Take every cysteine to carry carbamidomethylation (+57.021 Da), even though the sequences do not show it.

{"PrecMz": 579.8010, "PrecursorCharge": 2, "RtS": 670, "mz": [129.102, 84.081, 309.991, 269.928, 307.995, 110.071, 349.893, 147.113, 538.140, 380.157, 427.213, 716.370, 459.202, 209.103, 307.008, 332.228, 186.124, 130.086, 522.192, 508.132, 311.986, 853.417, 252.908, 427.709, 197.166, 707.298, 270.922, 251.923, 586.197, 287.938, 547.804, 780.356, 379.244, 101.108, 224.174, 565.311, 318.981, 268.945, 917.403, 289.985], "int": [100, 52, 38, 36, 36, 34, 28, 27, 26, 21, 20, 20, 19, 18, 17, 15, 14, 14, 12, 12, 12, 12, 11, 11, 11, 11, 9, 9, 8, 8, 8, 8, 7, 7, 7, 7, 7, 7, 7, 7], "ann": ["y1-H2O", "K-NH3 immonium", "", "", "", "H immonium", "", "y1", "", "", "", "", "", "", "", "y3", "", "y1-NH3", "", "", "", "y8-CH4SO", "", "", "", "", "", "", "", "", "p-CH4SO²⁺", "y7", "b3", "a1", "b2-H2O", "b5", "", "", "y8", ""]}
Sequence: KIHADM[Oxidation]DGKK (99%)
Modifications: oxidation on M6
Precursor mass error: +1.0 ppm
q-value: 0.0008
Source protein: PH and SEC7 domain-containing protein 3 (Psd3, Q2PFD7)
Protein positions: 784-793

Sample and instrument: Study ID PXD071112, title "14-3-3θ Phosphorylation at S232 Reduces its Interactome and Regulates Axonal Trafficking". Sample organism: Mus musculus. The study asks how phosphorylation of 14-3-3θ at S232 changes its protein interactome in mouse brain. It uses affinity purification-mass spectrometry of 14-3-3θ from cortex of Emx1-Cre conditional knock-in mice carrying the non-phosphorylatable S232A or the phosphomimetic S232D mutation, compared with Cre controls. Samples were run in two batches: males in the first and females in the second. Conditions of this sample: material: cerebral cortex; genotype: Cre control; sex: male; time: 3 months of age; extract: anti-14-3-3θ immunoprecipitation. The digest was prepared with trypsin. Mass spectrometer LTQ Orbitrap Velos, fragmentation HCD.